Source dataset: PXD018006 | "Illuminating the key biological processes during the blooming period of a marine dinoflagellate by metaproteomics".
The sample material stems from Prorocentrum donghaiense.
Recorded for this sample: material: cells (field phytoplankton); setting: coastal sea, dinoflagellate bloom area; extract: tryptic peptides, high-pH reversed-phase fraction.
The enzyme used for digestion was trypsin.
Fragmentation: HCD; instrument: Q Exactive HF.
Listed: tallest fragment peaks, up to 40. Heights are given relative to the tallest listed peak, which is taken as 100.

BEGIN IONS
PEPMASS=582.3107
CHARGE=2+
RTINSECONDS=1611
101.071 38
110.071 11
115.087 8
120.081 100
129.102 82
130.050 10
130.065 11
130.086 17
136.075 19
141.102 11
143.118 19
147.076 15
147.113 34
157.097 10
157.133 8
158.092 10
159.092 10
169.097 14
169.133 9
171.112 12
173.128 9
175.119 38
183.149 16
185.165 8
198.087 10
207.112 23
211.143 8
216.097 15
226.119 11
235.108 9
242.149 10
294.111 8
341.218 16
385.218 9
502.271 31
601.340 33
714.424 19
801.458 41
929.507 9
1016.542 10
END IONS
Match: FSQSLVNNVR - 99%
Elemental formula: C50H82N16O16 | Calculated mass: 1162.6095 Da | Backbone bonds with an ion: 7 of 9 | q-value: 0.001 | Precursor neutral mass: 1162.607 Da
Explained peaks:
101.07 immonium Q
120.08 immonium F
158.09 y1-NH3
175.12 y1
198.09 internal SQ-H2O
207.11 a2
216.10 internal SQ
235.11 b2
502.27 y4
601.34 y5
714.42 y6
801.46 y7
929.51 y8
1016.54 y9